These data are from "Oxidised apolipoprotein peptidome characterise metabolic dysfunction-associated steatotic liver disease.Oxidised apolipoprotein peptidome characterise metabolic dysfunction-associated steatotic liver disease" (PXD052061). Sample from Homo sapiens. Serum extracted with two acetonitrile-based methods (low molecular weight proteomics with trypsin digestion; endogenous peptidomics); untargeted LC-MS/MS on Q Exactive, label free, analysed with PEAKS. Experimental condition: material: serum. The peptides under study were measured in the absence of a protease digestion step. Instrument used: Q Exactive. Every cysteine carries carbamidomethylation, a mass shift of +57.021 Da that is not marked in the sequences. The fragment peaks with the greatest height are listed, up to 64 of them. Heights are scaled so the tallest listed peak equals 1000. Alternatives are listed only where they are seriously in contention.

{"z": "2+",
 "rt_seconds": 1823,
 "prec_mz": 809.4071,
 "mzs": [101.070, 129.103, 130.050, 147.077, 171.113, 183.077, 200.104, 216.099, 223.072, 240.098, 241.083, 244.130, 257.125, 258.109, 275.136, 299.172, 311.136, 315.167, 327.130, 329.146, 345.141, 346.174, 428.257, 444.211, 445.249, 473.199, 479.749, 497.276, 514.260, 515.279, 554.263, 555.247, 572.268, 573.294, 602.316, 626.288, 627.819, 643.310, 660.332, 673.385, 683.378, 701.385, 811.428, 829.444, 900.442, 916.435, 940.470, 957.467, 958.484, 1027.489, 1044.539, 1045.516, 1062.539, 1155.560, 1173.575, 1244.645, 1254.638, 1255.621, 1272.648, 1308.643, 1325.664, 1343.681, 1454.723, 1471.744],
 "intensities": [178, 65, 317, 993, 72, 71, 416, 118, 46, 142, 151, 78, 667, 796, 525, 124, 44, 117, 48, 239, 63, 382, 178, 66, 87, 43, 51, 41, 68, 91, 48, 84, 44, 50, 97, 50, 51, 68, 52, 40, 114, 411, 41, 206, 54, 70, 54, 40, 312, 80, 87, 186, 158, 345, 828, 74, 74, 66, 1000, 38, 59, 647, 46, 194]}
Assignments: y1 +Q = 147.077, y2 +Q = 275.136, y3 +A = 346.174, y5 +QV = 573.294, y6 +S = 660.332, b2 +KD = 244.130, b3 +A = 315.167, b4 +L = 428.257, b5 +S = 515.279, b6 +S = 602.316, b7 +V = 701.385, b8 +Q = 829.444, b9 +E = 958.484, b9^2+ = 479.749, b10 +S = 1045.516, b11 +Q = 1173.575, b12 +V = 1272.648, b13 +A = 1343.681, b14 +Q = 1471.744, y1-NH3 = 130.050, y2-H2O = 257.125, y2-NH3 = 258.109, y3-NH3 = 329.146, y6-NH3 = 643.310, b5-H2O = 497.276, b7-H2O = 683.378, b8-H2O = 811.428, b9-H2O = 940.470, b10-H2O^2+ = 514.260, b11-H2O = 1155.560, b12-H2O = 1254.638, b12-NH3 = 1255.621, b12-H2O^2+ = 627.819, b13-H2O = 1325.664, b14-NH3 = 1454.723, a7 = 673.385, a12 = 1244.645, internal VA = 171.113, internal AQ = 200.104, internal SQ = 216.099, internal QVA = 299.172, internal QES-H2O = 327.130, internal QES = 345.141, internal SVQE = 444.211, internal QESQ = 473.199, imm(Q) = 101.070
Peptide candidates:
#1 KDALSSVQESQVAQQ (0.99)
Mods: none | Molecular formula: C66H112N20O27 | Share of listed intensity explained: 89% | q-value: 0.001 | Source protein: Apolipoprotein C-III (APOC3, P02656) | Location: 44-58 | Species: Homo sapiens